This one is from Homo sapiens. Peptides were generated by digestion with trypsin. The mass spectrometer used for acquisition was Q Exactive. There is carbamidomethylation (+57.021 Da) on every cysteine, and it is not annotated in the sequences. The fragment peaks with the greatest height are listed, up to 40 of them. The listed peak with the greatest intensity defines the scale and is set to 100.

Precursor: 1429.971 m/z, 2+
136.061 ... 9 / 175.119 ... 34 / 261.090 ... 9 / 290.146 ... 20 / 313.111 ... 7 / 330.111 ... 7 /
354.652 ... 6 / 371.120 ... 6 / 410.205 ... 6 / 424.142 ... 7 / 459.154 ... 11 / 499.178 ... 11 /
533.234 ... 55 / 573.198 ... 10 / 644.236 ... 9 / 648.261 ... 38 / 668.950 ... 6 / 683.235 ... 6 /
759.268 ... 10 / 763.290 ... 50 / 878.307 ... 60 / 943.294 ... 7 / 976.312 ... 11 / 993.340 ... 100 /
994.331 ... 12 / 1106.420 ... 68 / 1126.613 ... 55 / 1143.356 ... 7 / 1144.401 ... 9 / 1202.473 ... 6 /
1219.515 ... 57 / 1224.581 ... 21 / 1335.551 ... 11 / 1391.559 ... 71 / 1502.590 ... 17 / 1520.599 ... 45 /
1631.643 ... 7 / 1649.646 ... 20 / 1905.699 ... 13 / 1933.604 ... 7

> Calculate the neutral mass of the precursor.
Result 2857.927 Da; calc: (m/z − 1.00728) × 2.

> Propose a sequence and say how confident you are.
MES[+79.9663]EGGADDS[+79.9663]AEEGDLLDDDDNEDR
Certainty: confident

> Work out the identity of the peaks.
y1 175.119; y2 290.146; y4 533.234; y5 648.261; y6 763.290; y7 878.307; y8 993.340; y9 1106.420; y10 1219.515; y12 1391.559; y13 1520.599; y14 1649.646; b2 261.090; y8-NH3 976.312; y10-NH3 1202.473; y13-H2O 1502.590; y14-H2O 1631.643; b3-H3PO4 330.111; b4-H3PO4 459.154; b6-H3PO4 573.198; b7-H3PO4 644.236; b8-H3PO4 759.268

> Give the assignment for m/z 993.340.
m/z: 993.340 | Ion: y8 | Description: the last 8 residues (DDDDNEDR), charge 1+

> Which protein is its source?
Heterogeneous nuclear ribonucleoproteins C1/C2 (HNRNPC, P07910), residues 251 to 275.

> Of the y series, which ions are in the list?
y1, y2, y4, y5, y6, y7, y8, y9, y10, y12, y13 and y14.